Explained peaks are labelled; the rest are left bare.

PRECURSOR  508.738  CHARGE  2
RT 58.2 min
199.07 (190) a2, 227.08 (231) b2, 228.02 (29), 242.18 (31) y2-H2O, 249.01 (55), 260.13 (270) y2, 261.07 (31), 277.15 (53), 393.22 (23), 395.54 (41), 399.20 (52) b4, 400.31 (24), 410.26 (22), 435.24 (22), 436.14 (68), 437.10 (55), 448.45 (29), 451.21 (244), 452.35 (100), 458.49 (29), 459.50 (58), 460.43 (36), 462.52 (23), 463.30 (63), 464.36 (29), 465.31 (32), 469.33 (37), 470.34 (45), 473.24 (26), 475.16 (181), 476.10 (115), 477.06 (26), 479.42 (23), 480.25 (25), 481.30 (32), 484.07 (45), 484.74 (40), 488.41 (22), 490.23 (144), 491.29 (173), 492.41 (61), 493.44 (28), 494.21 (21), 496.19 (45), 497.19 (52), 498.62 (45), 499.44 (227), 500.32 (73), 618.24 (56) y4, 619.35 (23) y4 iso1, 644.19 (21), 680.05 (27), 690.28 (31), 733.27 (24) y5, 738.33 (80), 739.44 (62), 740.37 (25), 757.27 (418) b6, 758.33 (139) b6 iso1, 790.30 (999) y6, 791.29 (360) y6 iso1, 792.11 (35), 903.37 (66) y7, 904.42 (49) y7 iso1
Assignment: ILGDY[Phospho]DIK
Confidence: secure, 99%
Formula: C43H70N9O17P
Cleavages seen: 5 of 7
Protein: Synapsin-2 (Syn2, Q64332)
Location: 136-143

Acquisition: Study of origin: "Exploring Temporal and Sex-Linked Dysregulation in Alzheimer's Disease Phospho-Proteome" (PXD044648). The sample comes from Mus musculus. The protease here was trypsin. The instrument in this experiment was LTQ Orbitrap Elite; ions were fragmented by CID. Low-resolution MS/MS; allow 0.5 m/z on fragment masses.